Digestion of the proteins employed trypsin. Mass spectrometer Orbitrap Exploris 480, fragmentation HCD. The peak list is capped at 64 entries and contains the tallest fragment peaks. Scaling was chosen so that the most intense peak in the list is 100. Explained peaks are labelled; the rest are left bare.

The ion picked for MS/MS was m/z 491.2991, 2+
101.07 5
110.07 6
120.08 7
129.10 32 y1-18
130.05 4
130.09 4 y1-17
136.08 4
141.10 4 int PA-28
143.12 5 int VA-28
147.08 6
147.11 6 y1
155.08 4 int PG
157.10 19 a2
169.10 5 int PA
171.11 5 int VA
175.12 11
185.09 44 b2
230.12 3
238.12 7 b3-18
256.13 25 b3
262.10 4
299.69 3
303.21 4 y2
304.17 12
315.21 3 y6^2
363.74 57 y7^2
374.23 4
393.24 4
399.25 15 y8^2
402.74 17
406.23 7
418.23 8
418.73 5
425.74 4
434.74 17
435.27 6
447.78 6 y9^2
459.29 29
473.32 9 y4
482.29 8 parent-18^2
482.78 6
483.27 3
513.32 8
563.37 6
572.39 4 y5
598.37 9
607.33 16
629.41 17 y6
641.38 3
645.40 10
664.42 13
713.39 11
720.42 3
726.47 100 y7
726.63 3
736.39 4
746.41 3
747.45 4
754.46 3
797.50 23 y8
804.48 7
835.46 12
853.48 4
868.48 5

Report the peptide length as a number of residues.
Residues: 10.

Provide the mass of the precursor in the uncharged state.
980.584 Da. Working: subtract the proton mass 1.00728 from the m/z, then multiply by 2.

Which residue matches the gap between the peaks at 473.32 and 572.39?
Spacing 99.07 -> valine (V), residue mass 99.07.

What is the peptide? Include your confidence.
SPAPGVVARK
P(correct): 0.99
Other contenders: none in contention

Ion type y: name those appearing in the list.
y1, y2, y4, y5, y6, y7, y8 and y9.

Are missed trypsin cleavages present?
1 (after R9).

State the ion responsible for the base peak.
Ion: y7. m/z: 726.47. Corresponds to the last 7 residues (PGVVARK), charge 1+.